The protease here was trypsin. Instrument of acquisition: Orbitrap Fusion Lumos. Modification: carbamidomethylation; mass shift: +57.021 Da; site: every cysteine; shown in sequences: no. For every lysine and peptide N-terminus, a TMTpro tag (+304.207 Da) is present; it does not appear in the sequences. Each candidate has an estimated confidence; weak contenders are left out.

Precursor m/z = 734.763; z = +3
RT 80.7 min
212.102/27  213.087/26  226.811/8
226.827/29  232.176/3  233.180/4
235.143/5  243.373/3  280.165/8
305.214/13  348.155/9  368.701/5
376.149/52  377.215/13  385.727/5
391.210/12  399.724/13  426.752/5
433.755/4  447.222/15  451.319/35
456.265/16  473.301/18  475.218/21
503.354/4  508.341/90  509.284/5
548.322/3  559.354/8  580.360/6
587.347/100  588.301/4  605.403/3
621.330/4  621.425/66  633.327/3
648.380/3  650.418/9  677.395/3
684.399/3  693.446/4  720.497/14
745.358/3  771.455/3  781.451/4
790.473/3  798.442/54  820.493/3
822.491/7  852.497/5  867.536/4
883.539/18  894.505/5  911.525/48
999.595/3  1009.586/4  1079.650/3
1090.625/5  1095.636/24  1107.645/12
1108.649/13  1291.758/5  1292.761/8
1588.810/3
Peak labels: 451.319 -> y1 | 508.341 -> y2 | 621.425 -> y3 | 720.497 -> y4 | 1095.636 -> y7 | 548.322 -> y7++ | 1291.758 -> y9 | 473.301 -> b2 | 587.347 -> b3 | 684.399 -> b4 | 798.442 -> b5 | 911.525 -> b6 | 1107.645 -> b8 | 894.505 -> b6-NH3 | 1090.625 -> b8-NH3 | 559.354 -> a3 | 1079.650 -> a8 | 212.102 -> int. NP | 213.087 -> int. PD | 376.149 -> int. PDY | 475.218 -> int. VPDY | 588.301 -> int. PDYVL | 305.214 -> cleaved tag | 1108.649 -> b8 iso1 | 1292.761 -> y9 iso1
Proposed peptide: PANPNIPVPDYVLGK
Match confidence: near certain, 99%
Chemical formula: C90[13C]14H166N20[15N]4O27; Calculated mass: 2201.2705 Da; Bonds covered: 10 of 14; From protein: Peptidyl-tRNA hydrolase (pth, Q6MJR3); Location: 136-150; Taxon: Bdellovibrio bacteriovorus; Precursor neutral mass: 2201.267 Da; Order not shown by the fragments: P1-A2, P7-V8, P9-Y11